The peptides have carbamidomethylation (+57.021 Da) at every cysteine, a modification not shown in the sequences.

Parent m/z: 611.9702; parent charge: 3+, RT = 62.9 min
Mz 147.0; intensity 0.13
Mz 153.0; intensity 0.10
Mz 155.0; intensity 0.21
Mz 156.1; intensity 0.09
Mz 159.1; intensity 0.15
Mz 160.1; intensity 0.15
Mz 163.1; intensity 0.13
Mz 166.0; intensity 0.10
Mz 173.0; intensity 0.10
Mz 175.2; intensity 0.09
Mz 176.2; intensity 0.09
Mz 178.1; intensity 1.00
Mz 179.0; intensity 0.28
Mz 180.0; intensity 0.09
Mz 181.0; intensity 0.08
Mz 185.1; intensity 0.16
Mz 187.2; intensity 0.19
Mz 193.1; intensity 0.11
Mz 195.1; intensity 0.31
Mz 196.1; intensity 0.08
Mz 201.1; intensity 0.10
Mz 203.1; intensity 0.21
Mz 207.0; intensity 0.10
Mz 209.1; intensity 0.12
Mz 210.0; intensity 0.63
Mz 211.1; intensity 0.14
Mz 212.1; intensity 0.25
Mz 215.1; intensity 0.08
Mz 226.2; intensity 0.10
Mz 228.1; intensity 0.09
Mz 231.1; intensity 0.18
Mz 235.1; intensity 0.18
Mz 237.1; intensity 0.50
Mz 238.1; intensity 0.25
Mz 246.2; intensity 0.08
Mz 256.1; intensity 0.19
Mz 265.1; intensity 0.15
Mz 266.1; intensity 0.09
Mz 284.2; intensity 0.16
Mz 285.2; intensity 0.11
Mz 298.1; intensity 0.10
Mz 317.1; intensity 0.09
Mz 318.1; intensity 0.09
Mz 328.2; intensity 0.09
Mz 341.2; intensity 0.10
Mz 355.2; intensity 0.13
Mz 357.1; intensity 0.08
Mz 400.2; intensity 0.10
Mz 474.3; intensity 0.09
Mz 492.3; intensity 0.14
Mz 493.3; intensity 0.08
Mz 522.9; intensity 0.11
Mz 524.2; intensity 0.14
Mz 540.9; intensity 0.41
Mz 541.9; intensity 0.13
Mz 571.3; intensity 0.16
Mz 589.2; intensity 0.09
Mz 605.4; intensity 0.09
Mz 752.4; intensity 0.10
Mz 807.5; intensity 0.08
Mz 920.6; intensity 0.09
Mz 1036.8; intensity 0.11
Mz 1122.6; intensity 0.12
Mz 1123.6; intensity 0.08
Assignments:
147.0  y1
178.1  y3 2+
203.1  a2
231.1  b2
284.2  y2
355.2  y3
400.2  b8 2+
474.3  y4-H2O
492.3  y4
605.4  y5
807.5  y7
920.6  y8
1122.6  y10
1123.6  y10 isotope
Sequence: DDLPGTLSDLSDLHAHK
How sure: 99%
Could also be: none in contention
Modifications: none | Elemental formula: C78H124N22O29 | Matched intensity: 26% | Bond coverage: 10 of 16 | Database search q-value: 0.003 | Order not shown by the fragments: L3-L7, S11-D12

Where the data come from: The protein sample was treated with trypsin for digestion. MS/MS fragmentation: HCD. Low-resolution MS/MS; allow 0.5 m/z on fragment masses.